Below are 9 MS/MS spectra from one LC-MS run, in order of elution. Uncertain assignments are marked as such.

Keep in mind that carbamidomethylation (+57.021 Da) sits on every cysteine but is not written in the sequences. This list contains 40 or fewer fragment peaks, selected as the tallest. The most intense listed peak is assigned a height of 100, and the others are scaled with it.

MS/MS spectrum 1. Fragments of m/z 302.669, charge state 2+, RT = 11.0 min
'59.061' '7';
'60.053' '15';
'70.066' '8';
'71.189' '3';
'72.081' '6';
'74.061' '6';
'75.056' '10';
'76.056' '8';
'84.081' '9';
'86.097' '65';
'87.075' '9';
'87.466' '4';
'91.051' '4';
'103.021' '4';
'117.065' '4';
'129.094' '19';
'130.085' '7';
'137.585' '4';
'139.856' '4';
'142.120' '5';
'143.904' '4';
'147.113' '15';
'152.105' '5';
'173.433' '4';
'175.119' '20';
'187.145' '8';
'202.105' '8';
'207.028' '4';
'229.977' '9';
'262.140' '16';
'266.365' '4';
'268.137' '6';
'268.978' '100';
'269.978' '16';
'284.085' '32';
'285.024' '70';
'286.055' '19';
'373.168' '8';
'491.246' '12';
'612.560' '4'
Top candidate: no peptide assigned

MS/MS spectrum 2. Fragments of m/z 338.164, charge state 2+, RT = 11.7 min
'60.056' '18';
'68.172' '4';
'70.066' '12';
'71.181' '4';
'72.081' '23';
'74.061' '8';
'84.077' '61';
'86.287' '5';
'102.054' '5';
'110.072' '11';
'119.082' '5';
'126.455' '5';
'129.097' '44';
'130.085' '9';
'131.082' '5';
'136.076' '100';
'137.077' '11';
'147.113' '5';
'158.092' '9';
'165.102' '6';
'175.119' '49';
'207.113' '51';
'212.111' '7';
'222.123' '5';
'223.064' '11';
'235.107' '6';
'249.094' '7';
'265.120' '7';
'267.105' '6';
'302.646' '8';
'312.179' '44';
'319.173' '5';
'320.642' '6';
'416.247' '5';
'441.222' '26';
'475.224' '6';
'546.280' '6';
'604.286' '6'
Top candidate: unassigned

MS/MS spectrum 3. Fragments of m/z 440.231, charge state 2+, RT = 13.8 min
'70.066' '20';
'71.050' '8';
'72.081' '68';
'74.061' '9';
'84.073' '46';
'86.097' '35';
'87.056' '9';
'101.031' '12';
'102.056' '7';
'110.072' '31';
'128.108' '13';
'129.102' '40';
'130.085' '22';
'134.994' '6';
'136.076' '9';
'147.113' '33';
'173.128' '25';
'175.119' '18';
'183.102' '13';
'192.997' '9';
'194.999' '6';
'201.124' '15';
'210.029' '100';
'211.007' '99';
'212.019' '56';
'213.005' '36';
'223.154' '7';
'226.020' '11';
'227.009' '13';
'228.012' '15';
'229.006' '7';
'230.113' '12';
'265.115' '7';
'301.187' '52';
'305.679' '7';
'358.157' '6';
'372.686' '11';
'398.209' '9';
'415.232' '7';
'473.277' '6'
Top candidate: VTTYNPGK
Confidence: 0.75
Other possibilities: none close
Peak annotations:
ion	m/z
Imm-V	72.081
y3	301.187
y1-H2O	129.102
y1	147.113
a2	173.128
y1-NH3	130.085
Imm-P	70.066
b2	201.124
Imm-Y	136.076
y4-NH3	398.209
Imm-N	87.056
Imm-T	74.061
y4	415.232

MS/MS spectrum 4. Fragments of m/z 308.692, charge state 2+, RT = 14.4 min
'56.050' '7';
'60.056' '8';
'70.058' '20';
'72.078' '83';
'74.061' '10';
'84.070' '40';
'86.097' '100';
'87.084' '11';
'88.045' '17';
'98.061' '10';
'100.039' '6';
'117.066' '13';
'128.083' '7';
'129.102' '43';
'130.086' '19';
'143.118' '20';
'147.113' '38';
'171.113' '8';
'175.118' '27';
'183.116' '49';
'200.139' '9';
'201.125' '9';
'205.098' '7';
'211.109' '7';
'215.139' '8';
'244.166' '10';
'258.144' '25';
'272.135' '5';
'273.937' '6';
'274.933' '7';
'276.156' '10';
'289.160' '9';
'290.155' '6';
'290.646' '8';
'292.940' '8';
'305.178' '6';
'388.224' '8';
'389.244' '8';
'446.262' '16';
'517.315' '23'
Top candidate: unassigned

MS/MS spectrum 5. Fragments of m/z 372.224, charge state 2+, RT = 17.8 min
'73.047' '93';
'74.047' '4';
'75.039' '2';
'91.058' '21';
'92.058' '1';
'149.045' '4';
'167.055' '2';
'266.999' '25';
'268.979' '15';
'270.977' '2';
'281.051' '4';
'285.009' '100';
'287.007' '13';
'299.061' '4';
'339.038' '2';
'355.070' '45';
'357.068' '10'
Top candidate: unknown

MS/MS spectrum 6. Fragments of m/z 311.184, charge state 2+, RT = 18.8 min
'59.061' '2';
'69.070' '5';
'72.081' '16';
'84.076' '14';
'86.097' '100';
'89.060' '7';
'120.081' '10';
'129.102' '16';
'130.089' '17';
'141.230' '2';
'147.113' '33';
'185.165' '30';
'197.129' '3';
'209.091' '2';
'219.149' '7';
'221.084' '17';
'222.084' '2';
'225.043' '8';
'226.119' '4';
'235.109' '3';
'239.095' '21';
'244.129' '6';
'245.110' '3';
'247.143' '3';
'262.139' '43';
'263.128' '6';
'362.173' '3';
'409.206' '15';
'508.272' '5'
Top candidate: unassigned

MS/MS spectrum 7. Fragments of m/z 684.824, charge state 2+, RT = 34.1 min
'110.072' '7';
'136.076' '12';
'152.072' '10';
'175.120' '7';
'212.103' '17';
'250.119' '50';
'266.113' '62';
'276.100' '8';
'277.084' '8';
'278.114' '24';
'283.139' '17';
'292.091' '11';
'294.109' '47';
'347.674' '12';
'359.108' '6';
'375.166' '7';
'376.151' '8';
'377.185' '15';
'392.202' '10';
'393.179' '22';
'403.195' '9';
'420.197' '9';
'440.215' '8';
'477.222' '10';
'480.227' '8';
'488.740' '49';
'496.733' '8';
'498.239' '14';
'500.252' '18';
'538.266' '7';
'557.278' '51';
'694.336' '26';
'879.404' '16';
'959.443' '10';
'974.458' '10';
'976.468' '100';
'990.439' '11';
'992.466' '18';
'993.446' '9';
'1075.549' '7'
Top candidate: none found

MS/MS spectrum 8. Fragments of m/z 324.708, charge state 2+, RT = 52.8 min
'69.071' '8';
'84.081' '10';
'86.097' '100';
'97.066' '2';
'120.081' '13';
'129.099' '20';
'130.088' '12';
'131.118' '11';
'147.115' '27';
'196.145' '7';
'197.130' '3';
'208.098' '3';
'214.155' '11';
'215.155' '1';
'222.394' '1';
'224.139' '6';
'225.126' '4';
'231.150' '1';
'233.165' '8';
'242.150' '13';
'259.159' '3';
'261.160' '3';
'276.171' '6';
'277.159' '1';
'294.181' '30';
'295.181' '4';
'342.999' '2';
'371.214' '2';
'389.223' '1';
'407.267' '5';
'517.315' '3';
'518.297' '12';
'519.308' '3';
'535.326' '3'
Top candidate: no confident match

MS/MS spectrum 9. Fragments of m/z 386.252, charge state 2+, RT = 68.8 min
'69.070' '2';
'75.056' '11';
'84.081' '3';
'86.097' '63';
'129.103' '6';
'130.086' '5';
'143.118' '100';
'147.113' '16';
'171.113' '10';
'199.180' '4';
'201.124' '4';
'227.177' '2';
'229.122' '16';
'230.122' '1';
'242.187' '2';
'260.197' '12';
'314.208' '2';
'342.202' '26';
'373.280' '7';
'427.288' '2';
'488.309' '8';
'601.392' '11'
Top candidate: GIIDLIK
Confidence: 0.90
Other possibilities: none close
Chemical formula: C36H66N8O10
Bonds covered: 5 of 6
Peak annotations:
ion	m/z
a2	143.118
Imm-L/I	86.097
int. IID	342.202
y1	147.113
y2	260.197
y5	601.392
b2	171.113
y4	488.309
y3	373.280
y1-H2O	129.103
y1-NH3	130.086
int. II-CO	199.180
Imm-K-NH3	84.081
y2-H2O	242.187
int. II	227.177

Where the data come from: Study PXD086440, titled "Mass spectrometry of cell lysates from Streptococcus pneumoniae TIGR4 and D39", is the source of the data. Species in the dataset: Streptococcus pneumoniae TIGR4 and Streptococcus pneumoniae D39. The sample: strain: TIGR4; genotype: wild type; material: cell lysate; extract: size-exclusion fractions 4-5, >10 kDa, SDS-PAGE band. Digested with trypsin. Acquired on Q Exactive HF.